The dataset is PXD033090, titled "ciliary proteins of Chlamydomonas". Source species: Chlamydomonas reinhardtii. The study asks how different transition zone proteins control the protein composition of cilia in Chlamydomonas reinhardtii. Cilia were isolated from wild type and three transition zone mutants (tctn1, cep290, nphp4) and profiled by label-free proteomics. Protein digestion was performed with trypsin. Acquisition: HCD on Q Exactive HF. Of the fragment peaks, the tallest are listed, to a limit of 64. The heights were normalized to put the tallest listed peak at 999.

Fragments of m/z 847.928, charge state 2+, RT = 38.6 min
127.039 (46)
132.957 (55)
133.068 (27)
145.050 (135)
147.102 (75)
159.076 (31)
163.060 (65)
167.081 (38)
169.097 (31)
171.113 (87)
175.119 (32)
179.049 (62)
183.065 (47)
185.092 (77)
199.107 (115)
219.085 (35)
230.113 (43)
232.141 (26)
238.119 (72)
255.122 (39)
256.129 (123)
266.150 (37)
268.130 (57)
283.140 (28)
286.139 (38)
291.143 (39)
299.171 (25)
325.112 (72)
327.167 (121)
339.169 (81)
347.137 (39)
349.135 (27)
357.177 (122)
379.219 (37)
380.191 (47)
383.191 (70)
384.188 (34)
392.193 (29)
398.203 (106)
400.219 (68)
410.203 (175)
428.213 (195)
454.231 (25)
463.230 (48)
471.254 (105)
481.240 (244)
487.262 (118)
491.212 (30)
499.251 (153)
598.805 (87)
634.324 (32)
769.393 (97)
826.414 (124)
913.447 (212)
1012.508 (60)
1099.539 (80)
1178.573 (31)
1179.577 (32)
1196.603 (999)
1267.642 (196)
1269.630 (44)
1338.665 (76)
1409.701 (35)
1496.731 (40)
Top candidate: TPSAAAPSVSGPGGAPSAGR
How sure: 99%
Theoretical neutral mass: 1693.8384 Da
Explained intensity: 79%
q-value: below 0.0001
Source protein: Uncharacterized protein (CHLRE_11g467950v5, A0A2K3D829)
Residues: 162-181
Protein's organism: Chlamydomonas reinhardtii
Neutral mass: 1693.841 Da
Order not fixed by the main ion series: T1-P2, P12-A15, P16-A18
Peaks accounted for: 175.119 = y1 | 232.141 = y2 | 487.262 = y5 | 769.393 = y9 | 826.414 = y10 | 913.447 = y11 | 1012.508 = y12 | 1099.539 = y13 | 1196.603 = y14 | 598.805 = y14²⁺ | 1267.642 = y15 | 634.324 = y15²⁺ | 1338.665 = y16 | 1409.701 = y17 | 1496.731 = y18 | 199.107 = b2 | 286.139 = b3 | 357.177 = b4 | 428.213 = b5 | 499.251 = b6 | 1178.573 = y14-H2O | 1179.577 = y14-NH3 | 268.130 = b3-H2O | 339.169 = b4-H2O | 410.203 = b5-H2O | 481.240 = b6-H2O | 171.113 = a2 | 400.219 = a5 | 471.254 = a6 | 159.076 = int. SA | 167.081 = int. PS-H2O | 169.097 = int. AP | 185.092 = int. PS | 230.113 = int. SAA | 238.119 = int. PSA-H2O | 256.129 = int. PSA | 283.140 = int. PGGA | 327.167 = int. PSAA | 380.191 = int. PGGAP | 398.203 = int. PSAAA